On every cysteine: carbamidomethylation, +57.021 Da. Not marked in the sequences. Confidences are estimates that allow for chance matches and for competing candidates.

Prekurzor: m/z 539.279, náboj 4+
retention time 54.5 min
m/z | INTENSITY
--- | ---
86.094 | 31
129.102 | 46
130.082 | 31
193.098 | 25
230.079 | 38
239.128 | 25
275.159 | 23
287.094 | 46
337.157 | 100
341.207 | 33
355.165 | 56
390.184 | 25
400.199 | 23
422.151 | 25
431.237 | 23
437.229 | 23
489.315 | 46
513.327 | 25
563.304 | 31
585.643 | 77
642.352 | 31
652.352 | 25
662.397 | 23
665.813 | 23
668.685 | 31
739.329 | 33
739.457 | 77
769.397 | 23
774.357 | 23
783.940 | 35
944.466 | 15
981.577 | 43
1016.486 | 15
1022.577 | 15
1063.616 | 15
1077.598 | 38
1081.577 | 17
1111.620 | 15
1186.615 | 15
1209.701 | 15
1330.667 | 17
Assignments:
mz,ion
489.315,y5
739.457,y7
981.577,y9
1209.701,y11
662.397,y12^2
783.940,y14^2
585.643,y16^3
642.352,y18^3
230.079,b2
287.094,b3
400.199,b4
129.102,y1-H2O
86.094,imm(L/I)
Best hit: DNGIGMDKNDLIEHLGTIAK
Estimated probability: 0.90
Mods: none | Explained intensity: 41% | Bond coverage: 9 of 19 | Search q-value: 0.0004 | Protein's organism: Helicobacter pylori | Precursor neutral mass: 2153.087 Da

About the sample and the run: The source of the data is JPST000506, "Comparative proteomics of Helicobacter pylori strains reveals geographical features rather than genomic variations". Sample conditions: organism: Helicobacter pylori. Proteolysis was carried out with trypsin.